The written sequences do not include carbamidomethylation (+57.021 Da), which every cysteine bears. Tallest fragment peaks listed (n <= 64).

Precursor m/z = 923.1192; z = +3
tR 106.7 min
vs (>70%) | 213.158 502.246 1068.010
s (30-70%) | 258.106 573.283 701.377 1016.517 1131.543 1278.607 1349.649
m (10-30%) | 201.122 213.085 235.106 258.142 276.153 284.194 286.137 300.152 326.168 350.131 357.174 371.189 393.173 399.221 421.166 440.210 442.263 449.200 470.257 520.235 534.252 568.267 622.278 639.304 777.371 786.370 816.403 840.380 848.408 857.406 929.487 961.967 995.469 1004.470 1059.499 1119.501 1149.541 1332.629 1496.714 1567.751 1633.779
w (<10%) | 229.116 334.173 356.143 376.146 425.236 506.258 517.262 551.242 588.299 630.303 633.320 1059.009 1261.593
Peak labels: 276.153 (y2), 502.246 (y4), 573.283 (y5), 701.377 (y6), 816.403 (y7), 929.487 (y8), 1016.517 (y9), 1131.543 (y10), 1278.607 (y11), 1349.649 (y12), 1496.714 (y13), 1567.751 (y14), 848.408 (y15^2), 961.967 (y17^2), 1068.010 (y19^2), 1149.541 (y20^2), 213.158 (b2), 284.194 (b3), 399.221 (b4), 470.257 (b5), 633.320 (b6), 258.142 (y2-H2O), 1261.593 (y11-NH3), 1332.629 (y12-NH3), 1059.009 (y19-H2O^2), 1059.499 (y19-NH3^2), 442.263 (a5), 201.122 (internal-SI), 213.085 (internal-PD), 229.116 (internal-DL), 235.106 (internal-AY), 258.106 (internal-ADA), 300.152 (internal-LAD), 326.168 (internal-PDL), 350.131 (internal-DAY), 356.143 (internal-PEE), 371.189 (internal-LADA), 376.146 (internal-YPD), 421.166 (internal-ADAY), 440.210 (internal-PDLN), 568.267 (internal-PDLNQ), 639.304 (internal-PDLNQA)
Plausible peptides:
1. VLADAYPDLNQAFAFDSIDKAPEEK, 99%
Modified residues: none
Elemental formula: C125H187N29O42
Calculated mass: 2766.3388 Da
Explained intensity: 81%
Bonds covered: 19 of 24
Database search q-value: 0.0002
Precursor neutral mass: 2766.336 Da
Residues whose order the peaks leave open: V1-L2, P7-D8, L9-N10, P22-E23, E24-K25

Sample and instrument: Experimental condition: organism: Homo sapiens; material: dental calculus (archaeological). enzyme=trypsin. The instrument in this experiment was Q Exactive Plus; ions were fragmented by HCD.